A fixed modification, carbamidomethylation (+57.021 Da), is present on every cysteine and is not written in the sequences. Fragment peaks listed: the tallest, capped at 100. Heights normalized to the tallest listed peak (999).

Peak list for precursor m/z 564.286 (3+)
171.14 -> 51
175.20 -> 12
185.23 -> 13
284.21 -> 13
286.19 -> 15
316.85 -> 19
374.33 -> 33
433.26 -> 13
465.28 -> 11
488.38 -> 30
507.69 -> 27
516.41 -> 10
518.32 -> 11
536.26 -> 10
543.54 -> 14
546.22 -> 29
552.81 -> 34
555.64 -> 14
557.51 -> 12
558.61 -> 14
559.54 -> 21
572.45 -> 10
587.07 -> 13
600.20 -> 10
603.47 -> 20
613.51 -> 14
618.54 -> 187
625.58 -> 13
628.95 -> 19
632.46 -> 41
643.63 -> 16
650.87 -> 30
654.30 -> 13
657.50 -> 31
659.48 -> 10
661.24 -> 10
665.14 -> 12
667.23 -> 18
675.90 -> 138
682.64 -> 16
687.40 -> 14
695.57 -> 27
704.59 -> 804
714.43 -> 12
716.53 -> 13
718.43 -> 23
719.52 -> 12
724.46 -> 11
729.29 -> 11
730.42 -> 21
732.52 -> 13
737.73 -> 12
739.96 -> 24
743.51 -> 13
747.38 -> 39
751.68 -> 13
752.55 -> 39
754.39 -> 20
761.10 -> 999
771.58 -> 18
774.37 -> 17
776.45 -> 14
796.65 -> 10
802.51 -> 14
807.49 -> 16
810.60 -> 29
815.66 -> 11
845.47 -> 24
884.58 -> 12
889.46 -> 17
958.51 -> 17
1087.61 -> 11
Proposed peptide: AVLGDMELDDTLSRR
Chance of being right: 0.50
Close rivals: AVIGDMELDDTLSRR (0.50)
Mass alone cannot separate the I and L versions.
Measured neutral mass: 1689.836 Da
Fragment assignments for the first candidate: y5 = 632.46, y6 = 747.38, y6^2 = 374.33, y8^2 = 488.38, y9^2 = 552.81, y10^2 = 618.54, y11^2 = 675.90, y12^2 = 704.59, y13^2 = 761.10, y13^3 = 507.69, y14^2 = 810.60, b2 = 171.14, y6-NH3 = 730.42, y7-NH3 = 845.47, y12-H2O^2 = 695.57

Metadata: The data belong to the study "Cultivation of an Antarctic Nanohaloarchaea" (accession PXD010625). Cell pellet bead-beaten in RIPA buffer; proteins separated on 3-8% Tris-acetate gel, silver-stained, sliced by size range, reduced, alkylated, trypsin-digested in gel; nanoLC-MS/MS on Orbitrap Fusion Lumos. The sample: run type: fraction series; organism: Candidatus Nanohaloarchaeum antarcticus with Halorubrum lacusprofundi (enrichment co-culture); material: cells (whole cell protein extract); extract: SDS-PAGE gel slice, in-gel trypsin digest; fraction: gel slice below 52 kDa. The proteins underwent trypsin digestion. Run on Orbitrap Fusion Lumos. Fragment m/z values are accurate only to about 0.5.